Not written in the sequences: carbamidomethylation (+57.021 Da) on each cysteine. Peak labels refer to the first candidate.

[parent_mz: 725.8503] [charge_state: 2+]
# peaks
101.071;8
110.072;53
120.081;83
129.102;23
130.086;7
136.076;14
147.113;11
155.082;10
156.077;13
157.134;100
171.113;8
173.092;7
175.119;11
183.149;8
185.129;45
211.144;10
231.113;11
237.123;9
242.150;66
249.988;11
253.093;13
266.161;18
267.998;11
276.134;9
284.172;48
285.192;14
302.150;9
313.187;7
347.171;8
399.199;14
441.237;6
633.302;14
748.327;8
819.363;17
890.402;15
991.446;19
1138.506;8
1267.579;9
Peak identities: 147.113: y1+ +K, 284.172: y2+ +H, 399.199: y3+ +D, 633.302: y5+ +SF, 748.327: y6+ +D, 819.363: y7+ +A, 890.402: y8+ +A, 991.446: y9+ +T, 1138.506: y10+ +F, 185.129: b2+ +AI, 242.150: b3+ +G, 313.187: b4+ +A, 129.102: y1-H2O+, 130.086: y1-NH3+, 266.161: y2-H2O+, 157.134: a2+, 285.192: a4+, 155.082: internal TA-H2O, 171.113: internal IG, 173.092: internal TA, 253.093: internal DH, 276.134: internal GAF, 110.072: H immonium, 120.081: F immonium
First choice: AIGAFTAADSFDHK [very high, 99%]
Modifications: none
Calculated mass: 1449.6888 Da
Precursor error: -1.9 ppm
Explained intensity: 82%
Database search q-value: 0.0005
From protein: Parvalbumin alpha (Pvalb, P02625)
Location: 15-28
Observed mass: 1449.686 Da

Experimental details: Origin (species): Rattus norvegicus. Proteins were cut into peptides with trypsin.